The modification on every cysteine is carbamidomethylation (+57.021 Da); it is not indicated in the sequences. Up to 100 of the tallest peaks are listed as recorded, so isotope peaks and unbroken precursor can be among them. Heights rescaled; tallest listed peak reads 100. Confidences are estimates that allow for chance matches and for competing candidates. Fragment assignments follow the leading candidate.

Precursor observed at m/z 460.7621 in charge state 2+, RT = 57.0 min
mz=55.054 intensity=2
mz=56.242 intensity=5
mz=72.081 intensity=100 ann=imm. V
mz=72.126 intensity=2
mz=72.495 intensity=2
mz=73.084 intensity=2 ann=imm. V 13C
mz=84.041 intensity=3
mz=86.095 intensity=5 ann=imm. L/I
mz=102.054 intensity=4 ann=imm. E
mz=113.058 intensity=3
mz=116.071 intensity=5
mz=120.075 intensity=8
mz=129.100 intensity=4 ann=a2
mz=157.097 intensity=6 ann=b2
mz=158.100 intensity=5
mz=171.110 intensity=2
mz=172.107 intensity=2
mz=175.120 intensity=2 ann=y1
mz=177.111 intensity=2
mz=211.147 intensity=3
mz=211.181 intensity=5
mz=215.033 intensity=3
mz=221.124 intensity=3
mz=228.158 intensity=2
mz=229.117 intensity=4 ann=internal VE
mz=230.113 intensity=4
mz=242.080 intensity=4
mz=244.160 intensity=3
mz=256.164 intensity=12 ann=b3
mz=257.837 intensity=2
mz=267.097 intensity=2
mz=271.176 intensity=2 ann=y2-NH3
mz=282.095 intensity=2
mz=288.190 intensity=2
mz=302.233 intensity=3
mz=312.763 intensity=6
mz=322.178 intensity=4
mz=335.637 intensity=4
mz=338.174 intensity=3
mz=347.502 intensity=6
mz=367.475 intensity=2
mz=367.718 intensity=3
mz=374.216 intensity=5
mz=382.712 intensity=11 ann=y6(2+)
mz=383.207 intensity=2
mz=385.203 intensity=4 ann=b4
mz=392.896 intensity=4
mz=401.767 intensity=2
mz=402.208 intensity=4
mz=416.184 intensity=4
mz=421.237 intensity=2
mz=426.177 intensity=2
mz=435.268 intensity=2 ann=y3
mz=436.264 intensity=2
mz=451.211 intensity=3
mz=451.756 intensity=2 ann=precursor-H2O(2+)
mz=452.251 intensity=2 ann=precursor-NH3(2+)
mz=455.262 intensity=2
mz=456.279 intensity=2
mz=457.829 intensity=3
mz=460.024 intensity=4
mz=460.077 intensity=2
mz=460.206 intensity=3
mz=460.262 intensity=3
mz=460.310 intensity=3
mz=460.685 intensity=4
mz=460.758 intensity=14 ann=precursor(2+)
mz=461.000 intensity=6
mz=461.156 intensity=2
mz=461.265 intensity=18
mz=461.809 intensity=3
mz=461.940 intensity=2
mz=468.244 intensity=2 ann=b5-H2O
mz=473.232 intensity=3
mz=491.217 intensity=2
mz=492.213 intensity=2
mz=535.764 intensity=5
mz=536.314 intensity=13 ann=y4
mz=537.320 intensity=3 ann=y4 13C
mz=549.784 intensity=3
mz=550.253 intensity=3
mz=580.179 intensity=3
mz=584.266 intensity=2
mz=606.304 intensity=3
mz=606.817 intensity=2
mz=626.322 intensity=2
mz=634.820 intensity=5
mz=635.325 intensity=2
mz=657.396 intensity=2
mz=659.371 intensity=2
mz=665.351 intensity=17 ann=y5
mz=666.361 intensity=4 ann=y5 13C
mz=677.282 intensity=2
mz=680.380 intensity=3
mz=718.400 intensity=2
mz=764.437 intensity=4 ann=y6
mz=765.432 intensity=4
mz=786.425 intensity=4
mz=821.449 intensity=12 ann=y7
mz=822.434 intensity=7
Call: VGVETFIR - firm
Chemical formula: C42H69N11O12
Theoretical neutral mass: 919.5127 Da
Precursor mass error: -3.3 ppm
Source protein: Nucleoside phosphorylase (udp, I3R7U7)
Protein positions: 80-87

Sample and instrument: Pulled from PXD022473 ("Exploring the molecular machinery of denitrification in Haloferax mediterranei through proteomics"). Species sampled: Haloferax mediterranei ATCC 33500. Sample details: strain: R-4 (ATCC 33500); material: membrane fraction (detergent micelles); genotype: wild type; treatment: anaerobic with 50 mM nitrate (denitrifying); time: 6 days anaerobic incubation; medium: 20% salt water with 0.5% yeast extract; extract: Triton X-100 solubilised membrane proteins; method: reversed-phase peptide LC, positive ESI QTOF, Auto MS/MS. Proteins were subjected to digestion with trypsin. Fragmented by CID.